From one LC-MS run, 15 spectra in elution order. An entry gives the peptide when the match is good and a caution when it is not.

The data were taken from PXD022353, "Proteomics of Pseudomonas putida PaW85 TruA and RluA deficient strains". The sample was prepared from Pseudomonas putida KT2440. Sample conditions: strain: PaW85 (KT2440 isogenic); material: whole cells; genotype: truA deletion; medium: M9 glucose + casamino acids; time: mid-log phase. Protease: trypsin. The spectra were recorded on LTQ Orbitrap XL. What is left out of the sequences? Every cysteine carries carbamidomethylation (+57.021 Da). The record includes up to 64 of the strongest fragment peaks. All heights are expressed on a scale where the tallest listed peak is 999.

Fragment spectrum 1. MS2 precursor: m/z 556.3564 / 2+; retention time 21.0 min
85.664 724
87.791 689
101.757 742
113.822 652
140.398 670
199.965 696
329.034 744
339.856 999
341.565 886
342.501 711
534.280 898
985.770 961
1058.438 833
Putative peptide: none found
Neutral mass: 1110.698 Da

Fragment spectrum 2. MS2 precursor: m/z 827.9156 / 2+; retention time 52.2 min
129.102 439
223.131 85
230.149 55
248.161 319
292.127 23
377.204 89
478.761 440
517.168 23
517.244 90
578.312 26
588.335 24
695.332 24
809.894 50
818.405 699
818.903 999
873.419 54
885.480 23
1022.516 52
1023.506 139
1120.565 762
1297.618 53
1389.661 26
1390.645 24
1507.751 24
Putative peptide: no reliable match
Neutral mass: 1653.817 Da

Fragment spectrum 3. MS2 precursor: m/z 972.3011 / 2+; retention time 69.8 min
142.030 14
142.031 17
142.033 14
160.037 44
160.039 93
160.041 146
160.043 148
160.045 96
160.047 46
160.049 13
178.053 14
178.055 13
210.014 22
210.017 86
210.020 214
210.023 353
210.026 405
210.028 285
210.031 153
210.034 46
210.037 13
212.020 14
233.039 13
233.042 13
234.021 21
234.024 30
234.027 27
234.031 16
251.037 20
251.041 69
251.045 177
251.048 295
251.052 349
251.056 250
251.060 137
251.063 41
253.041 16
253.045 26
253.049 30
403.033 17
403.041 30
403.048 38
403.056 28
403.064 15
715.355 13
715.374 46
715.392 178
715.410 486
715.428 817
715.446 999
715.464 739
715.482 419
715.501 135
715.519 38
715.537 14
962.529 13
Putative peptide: not identified
Neutral mass: 1942.588 Da

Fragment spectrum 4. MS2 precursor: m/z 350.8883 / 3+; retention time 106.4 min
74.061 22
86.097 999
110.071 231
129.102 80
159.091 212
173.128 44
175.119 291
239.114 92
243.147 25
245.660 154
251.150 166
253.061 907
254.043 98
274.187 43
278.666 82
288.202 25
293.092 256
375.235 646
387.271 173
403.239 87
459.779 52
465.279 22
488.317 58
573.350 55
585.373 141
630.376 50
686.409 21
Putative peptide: LLHTPLSIR isolated at M+1 (90%)
Neutral mass: 1049.643 Da (M+1 peak)
Fragment assignments: 74.061 -> imm(T); 86.097 -> imm(L/I); 110.071 -> imm(H); 175.119 -> y1; 239.114 -> internal HT; 251.150 -> internal LH; 288.202 -> y2; 375.235 -> y3; 403.239 -> y7-H2O^2+; 459.779 -> y8-H2O^2+; 465.279 -> b4; 488.317 -> y4; 585.373 -> y5; 686.409 -> y6

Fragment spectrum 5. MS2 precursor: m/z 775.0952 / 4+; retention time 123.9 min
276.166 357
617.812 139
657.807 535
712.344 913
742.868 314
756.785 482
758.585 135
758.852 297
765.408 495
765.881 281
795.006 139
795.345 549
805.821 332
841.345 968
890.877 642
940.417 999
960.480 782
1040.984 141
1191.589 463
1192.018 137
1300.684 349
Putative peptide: unknown
Neutral mass: 3096.352 Da

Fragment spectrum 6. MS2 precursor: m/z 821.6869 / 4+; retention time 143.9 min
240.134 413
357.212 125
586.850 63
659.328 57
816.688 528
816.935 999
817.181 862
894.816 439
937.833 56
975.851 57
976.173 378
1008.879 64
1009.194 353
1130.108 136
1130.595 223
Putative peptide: no peptide assigned
Neutral mass: 3282.718 Da

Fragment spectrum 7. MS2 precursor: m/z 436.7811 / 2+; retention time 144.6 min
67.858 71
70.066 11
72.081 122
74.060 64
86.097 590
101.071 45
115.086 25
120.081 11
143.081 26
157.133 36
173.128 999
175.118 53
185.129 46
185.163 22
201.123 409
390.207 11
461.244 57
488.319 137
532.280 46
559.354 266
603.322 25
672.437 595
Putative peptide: TVIASLLR (80%); anything else (20%)
Neutral mass: 871.548 Da
Fragment assignments: 72.081 -> imm(V); 74.060 -> a1; 86.097 -> imm(L/I); 157.133 -> internal IA-CO; 173.128 -> a2; 175.118 -> y1; 185.129 -> internal IA; 201.123 -> b2; 488.319 -> y4; 559.354 -> y5; 672.437 -> y6

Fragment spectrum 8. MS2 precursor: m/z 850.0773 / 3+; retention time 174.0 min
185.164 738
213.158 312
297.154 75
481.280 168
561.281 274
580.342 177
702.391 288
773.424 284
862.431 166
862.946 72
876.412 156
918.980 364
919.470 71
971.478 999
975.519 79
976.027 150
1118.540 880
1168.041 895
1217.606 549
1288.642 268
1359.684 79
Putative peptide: no reliable match
Neutral mass: 2547.210 Da

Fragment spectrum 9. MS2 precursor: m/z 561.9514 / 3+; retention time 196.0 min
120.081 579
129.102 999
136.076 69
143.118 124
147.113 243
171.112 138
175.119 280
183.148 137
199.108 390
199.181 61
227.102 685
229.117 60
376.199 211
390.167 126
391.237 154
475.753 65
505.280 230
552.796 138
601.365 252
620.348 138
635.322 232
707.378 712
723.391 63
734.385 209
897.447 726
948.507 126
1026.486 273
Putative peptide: unknown
Neutral mass: 1682.832 Da

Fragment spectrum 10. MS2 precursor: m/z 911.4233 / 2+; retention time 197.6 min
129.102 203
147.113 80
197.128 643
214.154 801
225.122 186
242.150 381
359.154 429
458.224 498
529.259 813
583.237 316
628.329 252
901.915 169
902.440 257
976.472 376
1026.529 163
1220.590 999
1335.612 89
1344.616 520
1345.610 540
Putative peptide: no peptide assigned
Neutral mass: 1820.832 Da

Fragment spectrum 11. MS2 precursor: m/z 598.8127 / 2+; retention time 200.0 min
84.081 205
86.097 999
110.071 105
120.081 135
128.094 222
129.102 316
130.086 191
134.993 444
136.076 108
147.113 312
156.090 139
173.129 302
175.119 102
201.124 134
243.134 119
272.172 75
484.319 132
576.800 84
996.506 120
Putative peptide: unidentified
Neutral mass: 1195.611 Da

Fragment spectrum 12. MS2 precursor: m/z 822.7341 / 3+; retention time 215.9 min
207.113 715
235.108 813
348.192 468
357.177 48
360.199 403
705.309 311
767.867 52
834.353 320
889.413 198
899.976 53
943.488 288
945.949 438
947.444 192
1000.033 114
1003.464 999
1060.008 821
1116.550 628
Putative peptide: AYLLDLQDRICSALETEDGGAR (90%)
Precursor error: -2.1 ppm
Protein match: Oxygen-dependent coproporphyrinogen-III oxidase (hemF, Q88RQ6)
Residues: 10-31
Species: Pseudomonas putida
Neutral mass: 2465.180 Da
Fragment assignments: 207.113 -> a2; 235.108 -> b2; 348.192 -> b3; 357.177 -> internal DLQ; 360.199 -> y4; 705.309 -> y7; 767.867 -> y14^2+; 834.353 -> y8; 889.413 -> y16^2+; 945.949 -> y17^2+; 947.444 -> y9; 1003.464 -> y18^2+; 1060.008 -> y19^2+; 1116.550 -> y20^2+

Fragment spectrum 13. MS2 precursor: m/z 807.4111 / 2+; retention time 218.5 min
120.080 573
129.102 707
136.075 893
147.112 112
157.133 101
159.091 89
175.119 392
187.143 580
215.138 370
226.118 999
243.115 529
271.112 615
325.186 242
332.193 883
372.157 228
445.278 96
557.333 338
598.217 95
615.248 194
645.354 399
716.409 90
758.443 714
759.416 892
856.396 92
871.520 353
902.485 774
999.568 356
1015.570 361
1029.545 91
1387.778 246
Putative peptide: not identified
Neutral mass: 1612.808 Da

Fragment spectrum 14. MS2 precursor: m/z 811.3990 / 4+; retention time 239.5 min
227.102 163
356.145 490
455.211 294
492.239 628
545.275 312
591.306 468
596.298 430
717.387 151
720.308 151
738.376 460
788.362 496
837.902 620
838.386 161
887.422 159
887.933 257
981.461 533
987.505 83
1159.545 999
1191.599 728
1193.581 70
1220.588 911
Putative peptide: no peptide assigned
Neutral mass: 3241.567 Da

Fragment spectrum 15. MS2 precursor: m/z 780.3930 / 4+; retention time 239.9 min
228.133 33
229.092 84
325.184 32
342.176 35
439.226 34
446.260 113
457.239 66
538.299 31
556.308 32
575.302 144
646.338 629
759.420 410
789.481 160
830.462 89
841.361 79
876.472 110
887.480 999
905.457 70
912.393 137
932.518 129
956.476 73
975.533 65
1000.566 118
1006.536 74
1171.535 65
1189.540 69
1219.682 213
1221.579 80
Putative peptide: no peptide assigned
Neutral mass: 3117.543 Da